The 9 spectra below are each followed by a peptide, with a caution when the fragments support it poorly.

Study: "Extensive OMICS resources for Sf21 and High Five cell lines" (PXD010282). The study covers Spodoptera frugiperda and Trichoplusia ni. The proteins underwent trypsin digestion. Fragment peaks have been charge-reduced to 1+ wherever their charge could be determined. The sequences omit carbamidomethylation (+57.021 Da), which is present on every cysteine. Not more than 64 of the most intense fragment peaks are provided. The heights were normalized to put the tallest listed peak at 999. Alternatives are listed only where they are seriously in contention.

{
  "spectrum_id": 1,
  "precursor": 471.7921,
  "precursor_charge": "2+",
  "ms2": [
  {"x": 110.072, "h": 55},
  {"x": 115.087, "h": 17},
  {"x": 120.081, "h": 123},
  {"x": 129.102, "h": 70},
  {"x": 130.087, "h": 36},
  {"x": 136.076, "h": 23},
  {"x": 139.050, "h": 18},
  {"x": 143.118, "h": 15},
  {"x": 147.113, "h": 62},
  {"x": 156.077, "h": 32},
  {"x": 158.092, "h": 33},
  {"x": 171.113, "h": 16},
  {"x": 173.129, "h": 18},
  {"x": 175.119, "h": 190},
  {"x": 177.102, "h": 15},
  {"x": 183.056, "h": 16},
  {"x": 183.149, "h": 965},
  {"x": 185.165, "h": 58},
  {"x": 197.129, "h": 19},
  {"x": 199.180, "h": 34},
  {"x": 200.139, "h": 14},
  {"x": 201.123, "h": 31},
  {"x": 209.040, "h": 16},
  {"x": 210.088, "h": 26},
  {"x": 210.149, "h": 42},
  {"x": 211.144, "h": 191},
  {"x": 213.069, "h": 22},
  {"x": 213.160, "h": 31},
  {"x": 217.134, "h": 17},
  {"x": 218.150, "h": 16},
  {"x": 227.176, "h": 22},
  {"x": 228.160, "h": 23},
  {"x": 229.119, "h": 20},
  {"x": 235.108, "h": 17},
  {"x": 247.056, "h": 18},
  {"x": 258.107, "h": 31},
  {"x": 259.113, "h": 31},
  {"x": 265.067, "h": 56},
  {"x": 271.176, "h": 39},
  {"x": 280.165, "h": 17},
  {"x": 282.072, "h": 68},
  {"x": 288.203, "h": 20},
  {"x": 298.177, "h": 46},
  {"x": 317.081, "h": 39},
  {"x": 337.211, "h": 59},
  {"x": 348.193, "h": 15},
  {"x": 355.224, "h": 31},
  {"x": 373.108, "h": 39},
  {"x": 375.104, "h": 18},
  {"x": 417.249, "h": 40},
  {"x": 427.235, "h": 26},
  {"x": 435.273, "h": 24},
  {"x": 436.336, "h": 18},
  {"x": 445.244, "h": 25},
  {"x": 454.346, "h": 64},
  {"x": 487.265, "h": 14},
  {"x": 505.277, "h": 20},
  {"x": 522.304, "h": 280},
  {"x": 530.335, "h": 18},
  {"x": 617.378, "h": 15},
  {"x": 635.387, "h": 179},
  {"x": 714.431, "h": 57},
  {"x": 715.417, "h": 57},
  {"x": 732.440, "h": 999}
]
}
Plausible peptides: no peptide assigned

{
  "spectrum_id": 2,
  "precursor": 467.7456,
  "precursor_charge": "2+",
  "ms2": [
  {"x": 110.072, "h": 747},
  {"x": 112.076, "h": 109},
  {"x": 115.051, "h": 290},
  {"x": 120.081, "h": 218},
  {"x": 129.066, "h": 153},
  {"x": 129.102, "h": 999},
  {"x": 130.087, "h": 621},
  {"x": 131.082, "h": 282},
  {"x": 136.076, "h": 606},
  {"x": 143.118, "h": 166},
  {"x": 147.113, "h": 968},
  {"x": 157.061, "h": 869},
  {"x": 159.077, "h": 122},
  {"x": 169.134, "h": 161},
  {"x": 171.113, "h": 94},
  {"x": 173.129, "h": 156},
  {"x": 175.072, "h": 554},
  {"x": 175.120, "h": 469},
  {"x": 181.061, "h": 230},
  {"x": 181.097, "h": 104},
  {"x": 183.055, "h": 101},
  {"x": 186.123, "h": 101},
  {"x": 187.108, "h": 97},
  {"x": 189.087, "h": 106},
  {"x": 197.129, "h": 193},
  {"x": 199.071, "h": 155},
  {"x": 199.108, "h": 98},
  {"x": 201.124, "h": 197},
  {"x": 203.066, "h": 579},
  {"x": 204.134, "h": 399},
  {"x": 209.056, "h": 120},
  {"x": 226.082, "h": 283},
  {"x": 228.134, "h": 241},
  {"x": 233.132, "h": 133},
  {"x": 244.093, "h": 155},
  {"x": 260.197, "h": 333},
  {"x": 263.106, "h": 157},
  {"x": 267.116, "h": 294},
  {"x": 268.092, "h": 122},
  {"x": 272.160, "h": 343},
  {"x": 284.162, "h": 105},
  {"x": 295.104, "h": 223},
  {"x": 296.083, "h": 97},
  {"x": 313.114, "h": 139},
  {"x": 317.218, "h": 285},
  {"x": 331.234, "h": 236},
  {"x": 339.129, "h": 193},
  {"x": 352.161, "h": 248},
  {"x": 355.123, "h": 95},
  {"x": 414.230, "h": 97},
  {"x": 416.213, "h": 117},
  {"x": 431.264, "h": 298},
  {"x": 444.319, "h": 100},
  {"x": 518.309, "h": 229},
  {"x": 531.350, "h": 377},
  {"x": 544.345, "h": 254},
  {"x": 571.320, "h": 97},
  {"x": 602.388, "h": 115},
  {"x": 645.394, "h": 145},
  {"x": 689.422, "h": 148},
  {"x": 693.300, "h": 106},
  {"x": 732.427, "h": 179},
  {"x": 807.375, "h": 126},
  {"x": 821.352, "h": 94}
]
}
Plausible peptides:
#1 SDSTINLGK 0.99
Mass error: -0.1 ppm | Protein match: tRNA (adenine(58)-N(1))-methyltransferase non-catalytic subunit TRM6 (LOC118263115, A0A9R0CVN9) | Position in protein: 27-35
Peaks accounted for:
129.10 y1-H2O+
130.09 y1-NH3+
147.11 y1+
175.07 a2+
186.12 y2-H2O+
187.11 y2-NH3+
203.07 b2+
204.13 y2+
317.22 y3+
416.21 internal-STIN
431.26 y4+
544.35 y5+
645.39 y6+
732.43 y7+

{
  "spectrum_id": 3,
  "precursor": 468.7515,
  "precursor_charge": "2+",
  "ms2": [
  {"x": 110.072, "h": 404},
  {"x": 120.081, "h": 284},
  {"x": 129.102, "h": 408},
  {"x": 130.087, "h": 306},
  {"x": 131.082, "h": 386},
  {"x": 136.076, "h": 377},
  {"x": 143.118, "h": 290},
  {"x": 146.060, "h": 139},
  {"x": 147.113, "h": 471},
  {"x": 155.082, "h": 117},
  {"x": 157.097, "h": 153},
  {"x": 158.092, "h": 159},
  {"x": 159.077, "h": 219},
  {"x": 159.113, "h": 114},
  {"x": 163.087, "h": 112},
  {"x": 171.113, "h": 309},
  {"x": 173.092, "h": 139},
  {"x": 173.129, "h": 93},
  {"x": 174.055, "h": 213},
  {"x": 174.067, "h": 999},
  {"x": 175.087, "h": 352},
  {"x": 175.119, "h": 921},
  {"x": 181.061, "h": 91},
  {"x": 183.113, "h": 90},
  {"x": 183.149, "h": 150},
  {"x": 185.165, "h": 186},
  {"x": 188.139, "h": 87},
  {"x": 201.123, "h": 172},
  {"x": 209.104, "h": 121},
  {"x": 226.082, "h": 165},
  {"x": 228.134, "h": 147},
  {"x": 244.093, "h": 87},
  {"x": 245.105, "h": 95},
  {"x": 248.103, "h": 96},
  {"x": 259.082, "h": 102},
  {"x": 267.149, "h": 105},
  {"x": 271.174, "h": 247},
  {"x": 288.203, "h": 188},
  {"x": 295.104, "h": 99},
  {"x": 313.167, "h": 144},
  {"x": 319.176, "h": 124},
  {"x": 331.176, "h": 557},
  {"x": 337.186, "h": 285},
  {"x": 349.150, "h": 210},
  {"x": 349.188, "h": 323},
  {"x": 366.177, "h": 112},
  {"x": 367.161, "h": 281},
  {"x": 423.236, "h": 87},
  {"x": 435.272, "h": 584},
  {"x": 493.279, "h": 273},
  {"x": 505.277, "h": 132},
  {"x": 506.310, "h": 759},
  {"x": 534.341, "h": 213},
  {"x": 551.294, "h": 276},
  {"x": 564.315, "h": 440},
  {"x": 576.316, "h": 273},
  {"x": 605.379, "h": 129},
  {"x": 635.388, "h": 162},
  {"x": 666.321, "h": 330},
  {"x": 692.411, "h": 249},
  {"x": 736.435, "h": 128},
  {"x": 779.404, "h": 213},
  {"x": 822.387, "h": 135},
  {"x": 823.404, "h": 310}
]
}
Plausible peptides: unknown

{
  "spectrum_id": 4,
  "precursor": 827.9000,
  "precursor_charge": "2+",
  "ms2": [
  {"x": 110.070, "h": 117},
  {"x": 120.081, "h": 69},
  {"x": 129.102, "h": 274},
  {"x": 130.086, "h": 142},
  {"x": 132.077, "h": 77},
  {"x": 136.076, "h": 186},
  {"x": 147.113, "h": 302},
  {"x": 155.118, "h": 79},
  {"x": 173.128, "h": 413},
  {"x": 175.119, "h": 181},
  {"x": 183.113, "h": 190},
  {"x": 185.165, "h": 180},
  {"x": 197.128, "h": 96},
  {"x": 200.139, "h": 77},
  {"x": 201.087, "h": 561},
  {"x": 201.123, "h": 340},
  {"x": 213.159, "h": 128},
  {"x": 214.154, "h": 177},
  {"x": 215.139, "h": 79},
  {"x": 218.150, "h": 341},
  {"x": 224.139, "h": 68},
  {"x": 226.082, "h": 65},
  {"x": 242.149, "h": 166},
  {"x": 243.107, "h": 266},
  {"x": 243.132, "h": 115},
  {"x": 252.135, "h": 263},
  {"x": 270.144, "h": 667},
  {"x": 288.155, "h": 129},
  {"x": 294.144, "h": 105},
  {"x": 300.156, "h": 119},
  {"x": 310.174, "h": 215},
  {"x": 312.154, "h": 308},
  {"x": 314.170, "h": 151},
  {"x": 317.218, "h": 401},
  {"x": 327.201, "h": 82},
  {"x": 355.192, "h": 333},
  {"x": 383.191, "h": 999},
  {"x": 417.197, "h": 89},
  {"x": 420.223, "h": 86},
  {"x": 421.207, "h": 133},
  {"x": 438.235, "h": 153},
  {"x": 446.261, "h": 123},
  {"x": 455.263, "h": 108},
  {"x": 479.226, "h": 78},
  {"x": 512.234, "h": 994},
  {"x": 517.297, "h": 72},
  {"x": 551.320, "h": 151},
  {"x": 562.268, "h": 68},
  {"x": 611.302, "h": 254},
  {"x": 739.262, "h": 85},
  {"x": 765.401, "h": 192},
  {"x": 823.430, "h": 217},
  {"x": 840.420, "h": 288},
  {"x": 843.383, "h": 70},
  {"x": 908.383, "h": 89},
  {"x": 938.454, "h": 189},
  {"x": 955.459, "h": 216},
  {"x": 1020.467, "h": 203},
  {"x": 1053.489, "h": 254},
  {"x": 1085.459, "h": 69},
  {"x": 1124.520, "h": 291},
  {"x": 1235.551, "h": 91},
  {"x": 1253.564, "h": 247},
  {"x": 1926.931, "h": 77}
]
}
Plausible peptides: no peptide assigned

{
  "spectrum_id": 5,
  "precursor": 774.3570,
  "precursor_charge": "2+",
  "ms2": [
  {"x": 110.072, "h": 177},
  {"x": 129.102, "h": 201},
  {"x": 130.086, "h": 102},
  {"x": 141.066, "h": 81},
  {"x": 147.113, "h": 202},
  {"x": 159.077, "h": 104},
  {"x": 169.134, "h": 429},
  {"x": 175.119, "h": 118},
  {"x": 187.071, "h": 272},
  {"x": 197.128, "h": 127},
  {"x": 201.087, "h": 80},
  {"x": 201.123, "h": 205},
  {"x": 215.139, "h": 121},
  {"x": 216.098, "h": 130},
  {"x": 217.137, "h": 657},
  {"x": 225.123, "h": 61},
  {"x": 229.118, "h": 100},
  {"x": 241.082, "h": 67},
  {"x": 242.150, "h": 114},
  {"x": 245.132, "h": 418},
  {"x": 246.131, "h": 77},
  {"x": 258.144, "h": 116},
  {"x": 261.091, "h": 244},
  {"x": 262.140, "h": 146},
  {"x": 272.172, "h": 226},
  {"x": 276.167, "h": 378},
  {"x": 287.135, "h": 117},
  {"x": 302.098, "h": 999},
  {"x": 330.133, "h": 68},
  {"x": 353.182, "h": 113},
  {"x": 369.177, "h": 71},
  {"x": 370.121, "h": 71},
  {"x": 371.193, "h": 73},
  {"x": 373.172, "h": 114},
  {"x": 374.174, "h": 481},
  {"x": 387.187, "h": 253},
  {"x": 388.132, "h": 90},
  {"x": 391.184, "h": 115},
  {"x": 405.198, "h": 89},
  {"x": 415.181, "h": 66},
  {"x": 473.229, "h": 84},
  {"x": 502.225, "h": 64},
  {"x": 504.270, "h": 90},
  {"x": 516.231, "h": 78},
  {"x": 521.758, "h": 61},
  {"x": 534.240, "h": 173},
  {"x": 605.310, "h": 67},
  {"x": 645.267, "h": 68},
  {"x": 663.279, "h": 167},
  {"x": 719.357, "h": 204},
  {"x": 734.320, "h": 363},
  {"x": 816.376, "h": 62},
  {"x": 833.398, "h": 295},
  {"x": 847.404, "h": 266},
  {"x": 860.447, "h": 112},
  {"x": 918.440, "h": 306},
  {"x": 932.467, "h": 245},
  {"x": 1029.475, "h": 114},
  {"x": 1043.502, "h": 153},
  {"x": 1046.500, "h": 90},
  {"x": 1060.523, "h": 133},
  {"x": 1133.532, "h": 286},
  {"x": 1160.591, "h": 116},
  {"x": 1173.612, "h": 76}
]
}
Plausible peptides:
#1 KEEEEQIQEEEK 0.90
Mass error: -0.3 ppm | Protein match: Uncharacterized protein LOC118272997 (LOC118272997, A0A9R0ENE2) | Position in protein: 531-542
Peaks accounted for:
129.10 y1-H2O+
130.09 y1-NH3+
147.11 y1+
258.14 b2+
369.18 b3-H2O+
387.19 b3+
405.20 y3+
516.23 b4+
534.24 y4+
645.27 b5+

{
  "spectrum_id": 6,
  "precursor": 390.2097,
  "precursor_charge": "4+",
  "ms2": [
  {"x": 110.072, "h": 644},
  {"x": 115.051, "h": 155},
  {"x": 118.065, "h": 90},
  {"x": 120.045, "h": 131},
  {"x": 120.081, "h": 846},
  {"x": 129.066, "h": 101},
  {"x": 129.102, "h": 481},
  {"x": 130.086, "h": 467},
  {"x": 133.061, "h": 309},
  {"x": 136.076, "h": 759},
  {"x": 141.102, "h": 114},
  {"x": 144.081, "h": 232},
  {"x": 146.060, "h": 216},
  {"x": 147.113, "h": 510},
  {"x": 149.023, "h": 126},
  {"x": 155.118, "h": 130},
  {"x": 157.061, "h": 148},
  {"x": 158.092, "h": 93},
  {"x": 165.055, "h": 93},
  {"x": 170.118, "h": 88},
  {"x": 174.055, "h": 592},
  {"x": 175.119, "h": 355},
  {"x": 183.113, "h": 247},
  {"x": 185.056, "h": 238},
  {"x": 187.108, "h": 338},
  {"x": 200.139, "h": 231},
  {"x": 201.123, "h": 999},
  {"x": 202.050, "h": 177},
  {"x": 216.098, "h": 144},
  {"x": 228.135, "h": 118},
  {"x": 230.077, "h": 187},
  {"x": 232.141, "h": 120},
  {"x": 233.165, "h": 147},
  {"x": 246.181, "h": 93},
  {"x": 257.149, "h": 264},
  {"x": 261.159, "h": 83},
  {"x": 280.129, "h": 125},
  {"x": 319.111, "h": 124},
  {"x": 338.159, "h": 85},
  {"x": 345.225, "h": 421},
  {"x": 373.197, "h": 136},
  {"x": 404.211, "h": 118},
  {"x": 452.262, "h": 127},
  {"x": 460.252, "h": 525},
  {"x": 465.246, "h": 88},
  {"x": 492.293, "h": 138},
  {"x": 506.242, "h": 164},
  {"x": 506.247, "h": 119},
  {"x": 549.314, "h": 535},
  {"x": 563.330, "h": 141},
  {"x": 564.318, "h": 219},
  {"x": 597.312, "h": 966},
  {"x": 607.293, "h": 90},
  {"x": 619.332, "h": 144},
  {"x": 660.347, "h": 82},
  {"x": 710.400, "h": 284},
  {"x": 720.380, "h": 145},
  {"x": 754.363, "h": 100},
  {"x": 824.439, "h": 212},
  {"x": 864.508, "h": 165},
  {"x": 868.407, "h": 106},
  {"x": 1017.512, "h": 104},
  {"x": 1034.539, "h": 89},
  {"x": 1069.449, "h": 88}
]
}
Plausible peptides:
#1 KGQLSHMSTKDLGR 0.85
#2 anything else 0.15
Mass error: +0.2 ppm
Peaks accounted for:
110.07 H immonium
158.09 y1-NH3+
175.12 y1+
232.14 y2+
345.23 y3+
460.25 y4+

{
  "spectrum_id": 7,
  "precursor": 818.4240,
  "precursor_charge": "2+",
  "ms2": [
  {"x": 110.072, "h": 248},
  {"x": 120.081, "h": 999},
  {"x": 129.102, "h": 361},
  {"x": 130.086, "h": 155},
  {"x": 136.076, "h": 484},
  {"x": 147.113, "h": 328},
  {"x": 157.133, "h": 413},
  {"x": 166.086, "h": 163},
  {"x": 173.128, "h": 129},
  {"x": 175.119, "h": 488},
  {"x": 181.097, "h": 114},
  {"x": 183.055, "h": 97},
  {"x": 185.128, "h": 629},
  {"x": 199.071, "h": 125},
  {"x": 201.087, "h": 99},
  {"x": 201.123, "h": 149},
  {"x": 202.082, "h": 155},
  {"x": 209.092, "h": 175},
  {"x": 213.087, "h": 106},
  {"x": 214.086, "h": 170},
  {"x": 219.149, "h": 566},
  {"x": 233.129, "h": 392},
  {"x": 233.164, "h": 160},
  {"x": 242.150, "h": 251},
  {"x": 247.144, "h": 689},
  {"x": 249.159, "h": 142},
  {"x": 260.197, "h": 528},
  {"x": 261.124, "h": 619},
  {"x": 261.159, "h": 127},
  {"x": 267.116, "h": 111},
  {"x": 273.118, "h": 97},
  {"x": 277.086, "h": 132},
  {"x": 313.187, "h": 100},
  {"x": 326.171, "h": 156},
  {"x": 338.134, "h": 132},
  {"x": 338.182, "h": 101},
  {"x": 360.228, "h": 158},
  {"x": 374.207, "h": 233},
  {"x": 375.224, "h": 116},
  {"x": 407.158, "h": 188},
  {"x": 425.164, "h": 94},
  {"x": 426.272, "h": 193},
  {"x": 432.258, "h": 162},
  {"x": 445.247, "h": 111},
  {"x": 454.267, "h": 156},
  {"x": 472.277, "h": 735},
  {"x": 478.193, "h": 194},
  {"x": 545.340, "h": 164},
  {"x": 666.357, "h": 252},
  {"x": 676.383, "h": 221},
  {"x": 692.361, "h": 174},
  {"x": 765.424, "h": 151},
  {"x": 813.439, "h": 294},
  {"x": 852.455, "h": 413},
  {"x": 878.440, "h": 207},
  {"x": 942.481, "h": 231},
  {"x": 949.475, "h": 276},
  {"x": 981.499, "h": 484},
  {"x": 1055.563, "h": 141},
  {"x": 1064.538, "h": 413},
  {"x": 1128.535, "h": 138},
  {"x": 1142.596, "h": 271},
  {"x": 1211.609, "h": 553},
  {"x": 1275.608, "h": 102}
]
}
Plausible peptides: no peptide assigned

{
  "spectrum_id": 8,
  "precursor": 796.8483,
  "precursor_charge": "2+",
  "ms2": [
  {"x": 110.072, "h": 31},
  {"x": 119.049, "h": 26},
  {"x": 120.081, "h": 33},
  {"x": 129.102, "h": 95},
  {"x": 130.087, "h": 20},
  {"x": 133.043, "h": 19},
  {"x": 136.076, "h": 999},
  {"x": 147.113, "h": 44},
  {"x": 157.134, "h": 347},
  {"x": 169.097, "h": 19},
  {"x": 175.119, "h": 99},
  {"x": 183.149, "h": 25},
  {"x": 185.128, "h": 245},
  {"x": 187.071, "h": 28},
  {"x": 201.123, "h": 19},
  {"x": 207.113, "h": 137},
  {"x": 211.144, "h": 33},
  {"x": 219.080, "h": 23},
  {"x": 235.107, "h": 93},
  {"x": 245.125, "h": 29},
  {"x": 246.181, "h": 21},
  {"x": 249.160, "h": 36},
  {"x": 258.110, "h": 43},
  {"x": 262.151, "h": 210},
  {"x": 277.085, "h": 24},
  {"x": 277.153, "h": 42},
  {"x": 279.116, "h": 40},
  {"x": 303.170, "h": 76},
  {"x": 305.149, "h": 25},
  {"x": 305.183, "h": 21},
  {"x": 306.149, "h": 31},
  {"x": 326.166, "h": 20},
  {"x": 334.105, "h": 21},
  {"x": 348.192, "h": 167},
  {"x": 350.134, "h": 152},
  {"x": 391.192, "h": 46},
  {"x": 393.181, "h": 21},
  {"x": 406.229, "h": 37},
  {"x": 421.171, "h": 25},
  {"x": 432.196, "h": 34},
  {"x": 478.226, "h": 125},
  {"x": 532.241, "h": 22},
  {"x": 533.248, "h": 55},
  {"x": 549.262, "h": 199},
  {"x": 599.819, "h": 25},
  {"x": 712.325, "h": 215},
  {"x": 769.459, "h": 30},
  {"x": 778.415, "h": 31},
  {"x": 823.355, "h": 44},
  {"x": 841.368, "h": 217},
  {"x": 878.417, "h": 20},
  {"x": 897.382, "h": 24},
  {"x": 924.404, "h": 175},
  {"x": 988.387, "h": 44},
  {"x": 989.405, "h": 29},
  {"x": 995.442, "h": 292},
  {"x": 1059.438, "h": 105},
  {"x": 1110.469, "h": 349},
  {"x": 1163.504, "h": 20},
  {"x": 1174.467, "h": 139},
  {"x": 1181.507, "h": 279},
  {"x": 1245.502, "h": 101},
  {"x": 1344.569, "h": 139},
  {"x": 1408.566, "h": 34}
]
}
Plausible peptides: none found

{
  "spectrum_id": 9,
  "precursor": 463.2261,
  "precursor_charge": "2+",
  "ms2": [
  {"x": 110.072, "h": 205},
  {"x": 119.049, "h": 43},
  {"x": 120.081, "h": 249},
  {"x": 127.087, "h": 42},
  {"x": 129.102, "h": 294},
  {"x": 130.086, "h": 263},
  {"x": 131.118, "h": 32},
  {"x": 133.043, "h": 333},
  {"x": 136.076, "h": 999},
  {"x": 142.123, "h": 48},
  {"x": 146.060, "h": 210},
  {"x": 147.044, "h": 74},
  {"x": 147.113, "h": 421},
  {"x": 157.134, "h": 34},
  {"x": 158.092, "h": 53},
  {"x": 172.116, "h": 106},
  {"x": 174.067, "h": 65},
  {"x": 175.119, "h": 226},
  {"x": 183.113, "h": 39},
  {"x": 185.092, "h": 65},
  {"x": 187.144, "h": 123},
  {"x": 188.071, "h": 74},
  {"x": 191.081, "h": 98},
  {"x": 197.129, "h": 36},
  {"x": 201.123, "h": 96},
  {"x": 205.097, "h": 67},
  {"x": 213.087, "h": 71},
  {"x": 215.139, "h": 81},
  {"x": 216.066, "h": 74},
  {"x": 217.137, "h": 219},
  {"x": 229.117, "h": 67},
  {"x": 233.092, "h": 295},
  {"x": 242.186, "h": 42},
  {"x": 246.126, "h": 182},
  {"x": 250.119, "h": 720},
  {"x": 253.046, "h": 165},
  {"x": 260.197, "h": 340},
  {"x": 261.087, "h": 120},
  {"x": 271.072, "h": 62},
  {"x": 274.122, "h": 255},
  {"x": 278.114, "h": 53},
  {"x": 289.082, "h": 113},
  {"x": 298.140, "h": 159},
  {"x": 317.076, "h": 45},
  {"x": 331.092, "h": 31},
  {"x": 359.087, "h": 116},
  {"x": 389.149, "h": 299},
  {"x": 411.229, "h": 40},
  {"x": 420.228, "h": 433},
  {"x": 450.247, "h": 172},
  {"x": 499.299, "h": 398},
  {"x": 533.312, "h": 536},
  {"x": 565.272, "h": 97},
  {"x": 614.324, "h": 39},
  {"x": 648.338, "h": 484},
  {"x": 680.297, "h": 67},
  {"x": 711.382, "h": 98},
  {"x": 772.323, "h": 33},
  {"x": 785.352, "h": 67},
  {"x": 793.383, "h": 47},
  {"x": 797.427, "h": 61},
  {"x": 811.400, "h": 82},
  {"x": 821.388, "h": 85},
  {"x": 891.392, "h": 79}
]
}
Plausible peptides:
#1 NYDLCIK 0.98
Mass error: +0.2 ppm
Peaks accounted for:
129.10 y1-H2O+
130.09 y1-NH3+
133.04 C(cam) immonium
136.08 Y immonium
147.11 y1+
201.12 internal-DL-CO
229.12 internal-DL
242.19 y2-H2O+
246.13 internal-LC-CO
250.12 a2+
260.20 y2+
261.09 b2-NH3+
274.12 internal-LC
278.11 b2+
389.15 internal-DLC
420.23 y3+
533.31 y4+
648.34 y5+
811.40 y6+